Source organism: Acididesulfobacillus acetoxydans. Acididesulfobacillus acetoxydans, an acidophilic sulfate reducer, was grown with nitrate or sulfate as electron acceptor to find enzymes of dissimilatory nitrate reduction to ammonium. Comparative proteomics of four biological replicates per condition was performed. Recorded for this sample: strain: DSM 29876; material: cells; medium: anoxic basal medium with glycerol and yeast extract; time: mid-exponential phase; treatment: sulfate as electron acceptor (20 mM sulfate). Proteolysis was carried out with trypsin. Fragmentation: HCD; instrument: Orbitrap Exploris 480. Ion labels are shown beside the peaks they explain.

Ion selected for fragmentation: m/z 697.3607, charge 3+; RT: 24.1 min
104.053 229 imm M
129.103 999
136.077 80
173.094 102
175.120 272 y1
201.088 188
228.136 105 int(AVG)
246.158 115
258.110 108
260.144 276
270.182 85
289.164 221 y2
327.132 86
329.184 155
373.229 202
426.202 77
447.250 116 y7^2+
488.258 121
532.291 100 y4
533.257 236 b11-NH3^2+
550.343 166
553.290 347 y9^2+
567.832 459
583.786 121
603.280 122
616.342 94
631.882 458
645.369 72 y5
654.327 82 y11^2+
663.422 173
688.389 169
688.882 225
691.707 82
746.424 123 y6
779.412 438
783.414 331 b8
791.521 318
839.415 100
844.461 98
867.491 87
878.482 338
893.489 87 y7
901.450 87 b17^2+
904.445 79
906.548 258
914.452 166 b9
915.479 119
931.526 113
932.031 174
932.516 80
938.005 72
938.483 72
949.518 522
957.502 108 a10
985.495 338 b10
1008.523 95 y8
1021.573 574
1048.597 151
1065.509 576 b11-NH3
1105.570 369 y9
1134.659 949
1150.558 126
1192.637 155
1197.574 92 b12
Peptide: GNRIAVGDMAPDFTLKDNR
ID confidence: 0.99
Mods: none
Molecular formula: C88H144N28O29S
Calculated monoisotopic mass: 2089.0375 Da
Bonds covered: 10 of 18
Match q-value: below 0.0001
Organism: Acididesulfobacillus acetoxydans
Probable co-eluting peptide: MKLDDKLYLVR [z=2] - b2 260.144, b3 373.229, b4 488.258, b5 603.280, y5 663.422, y6 791.521, b7 844.461, y7 906.548, y8 1021.573, y9 1134.659